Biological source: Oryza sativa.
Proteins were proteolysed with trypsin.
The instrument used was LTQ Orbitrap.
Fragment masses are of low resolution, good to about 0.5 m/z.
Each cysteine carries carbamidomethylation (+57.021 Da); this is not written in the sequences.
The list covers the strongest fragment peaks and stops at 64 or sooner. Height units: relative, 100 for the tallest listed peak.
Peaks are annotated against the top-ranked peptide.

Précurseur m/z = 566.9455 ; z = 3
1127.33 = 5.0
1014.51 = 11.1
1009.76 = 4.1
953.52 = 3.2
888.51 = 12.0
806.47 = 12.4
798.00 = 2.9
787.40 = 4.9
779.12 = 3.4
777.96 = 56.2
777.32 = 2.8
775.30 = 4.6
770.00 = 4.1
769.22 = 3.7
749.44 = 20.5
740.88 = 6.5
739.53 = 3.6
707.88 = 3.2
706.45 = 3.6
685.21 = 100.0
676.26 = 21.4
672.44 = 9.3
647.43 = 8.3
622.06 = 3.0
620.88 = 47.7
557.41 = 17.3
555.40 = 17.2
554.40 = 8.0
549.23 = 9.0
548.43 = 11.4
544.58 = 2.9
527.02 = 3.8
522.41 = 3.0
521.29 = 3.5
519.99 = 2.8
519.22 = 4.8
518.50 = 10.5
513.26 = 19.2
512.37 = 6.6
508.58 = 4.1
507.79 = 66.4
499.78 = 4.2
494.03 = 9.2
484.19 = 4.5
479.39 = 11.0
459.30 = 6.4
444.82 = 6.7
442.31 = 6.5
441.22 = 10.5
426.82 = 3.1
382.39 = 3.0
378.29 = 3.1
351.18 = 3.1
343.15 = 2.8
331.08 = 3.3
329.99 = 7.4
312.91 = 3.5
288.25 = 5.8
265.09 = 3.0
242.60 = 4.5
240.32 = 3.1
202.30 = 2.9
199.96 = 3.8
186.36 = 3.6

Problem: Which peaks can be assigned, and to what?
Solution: 512.37 y4, 672.44 y5, 787.40 y6, 479.39 y8 2+, 1014.51 y9, 507.79 y9 2+, 620.88 y11 2+, 749.44 y13 2+, 777.96 y14 2+, 806.47 y15 2+, 202.30 b3, 459.30 b5, 441.22 b5-H2O, 554.40 b6-H2O, 555.40 y10-H2O 2+ or b6-NH3, 685.21 y12 2+ or b7

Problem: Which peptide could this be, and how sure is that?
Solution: SGGQELIGGLDCTVHR
Est. probability: 0.99

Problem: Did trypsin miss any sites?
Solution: None.